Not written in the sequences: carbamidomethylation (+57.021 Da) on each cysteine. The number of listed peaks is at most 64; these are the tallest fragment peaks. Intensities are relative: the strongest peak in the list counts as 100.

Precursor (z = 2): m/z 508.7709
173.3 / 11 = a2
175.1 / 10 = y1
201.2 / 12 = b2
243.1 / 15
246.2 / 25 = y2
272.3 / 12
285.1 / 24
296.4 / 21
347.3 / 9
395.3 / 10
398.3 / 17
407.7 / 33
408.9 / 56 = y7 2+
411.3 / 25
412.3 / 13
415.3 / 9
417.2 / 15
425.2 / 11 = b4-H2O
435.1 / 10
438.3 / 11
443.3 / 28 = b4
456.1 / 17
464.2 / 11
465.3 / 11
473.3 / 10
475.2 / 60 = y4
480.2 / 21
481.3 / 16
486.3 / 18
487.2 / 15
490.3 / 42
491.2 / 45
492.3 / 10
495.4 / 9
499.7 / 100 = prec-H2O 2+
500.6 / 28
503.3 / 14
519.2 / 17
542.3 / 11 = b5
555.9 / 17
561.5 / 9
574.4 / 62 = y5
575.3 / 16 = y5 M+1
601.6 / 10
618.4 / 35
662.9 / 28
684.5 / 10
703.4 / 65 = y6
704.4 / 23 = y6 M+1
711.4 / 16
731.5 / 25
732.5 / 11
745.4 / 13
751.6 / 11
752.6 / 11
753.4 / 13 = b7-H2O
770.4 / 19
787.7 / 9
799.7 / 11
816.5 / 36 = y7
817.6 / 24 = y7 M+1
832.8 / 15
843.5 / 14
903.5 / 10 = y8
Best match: LSIEVDNAR (0.99)
Monoisotopic mass: 1015.5298 Da | Backbone bonds with an ion: 7 of 8 | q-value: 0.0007 | Protein match: Trigger factor (tig, Q1DAT1) | Position in protein: 15-23 | Protein's organism: Myxococcus xanthus | Observed mass: 1015.527 Da

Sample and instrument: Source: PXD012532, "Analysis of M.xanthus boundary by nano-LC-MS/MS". Sample origin: Myxococcus xanthus DK 1622. Experimental condition: strain: DK1622; material: colony cells from interaction zone; medium: CTT agar (1.5%); pairing: wild type with wild type (non-boundary); genotype: wild type. Peptides were produced with trypsin as the protease. Spectra were recorded on LTQ Orbitrap Velos using CID fragmentation. Low-resolution MS/MS; allow 0.5 m/z on fragment masses.